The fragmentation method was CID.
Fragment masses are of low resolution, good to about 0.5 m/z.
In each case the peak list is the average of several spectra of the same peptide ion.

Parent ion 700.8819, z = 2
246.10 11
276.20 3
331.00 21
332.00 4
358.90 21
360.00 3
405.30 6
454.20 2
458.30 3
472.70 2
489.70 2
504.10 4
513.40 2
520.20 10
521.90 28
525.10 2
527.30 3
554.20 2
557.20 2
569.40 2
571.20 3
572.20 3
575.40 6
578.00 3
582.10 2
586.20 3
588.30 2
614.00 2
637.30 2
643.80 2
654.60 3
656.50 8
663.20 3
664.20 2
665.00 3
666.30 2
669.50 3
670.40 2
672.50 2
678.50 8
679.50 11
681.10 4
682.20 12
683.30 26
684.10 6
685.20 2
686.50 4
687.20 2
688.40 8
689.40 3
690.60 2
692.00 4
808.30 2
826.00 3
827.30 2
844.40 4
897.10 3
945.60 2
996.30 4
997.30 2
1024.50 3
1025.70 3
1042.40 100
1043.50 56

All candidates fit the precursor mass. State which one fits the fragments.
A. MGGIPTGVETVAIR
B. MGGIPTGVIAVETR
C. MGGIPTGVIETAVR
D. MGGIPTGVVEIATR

B, i.e. MGGIPTGVIAVETR.

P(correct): 0.99
Annotated peaks: 246.10: b3 | 276.20: y2 | 331.00: a4 | 358.90: b4 | 360.00: b4 isotope | 504.10: y4 | 521.90: y10 2+ | 688.40: y6 | 689.40: y6 isotope | 808.30: b9-H2O | 827.30: y8-NH3 | 844.40: y8 | 996.30: b11 | 997.30: b11 isotope | 1024.50: y10-H2O | 1025.70: y10-H2O isotope | 1042.40: y10 | 1043.50: y10 isotope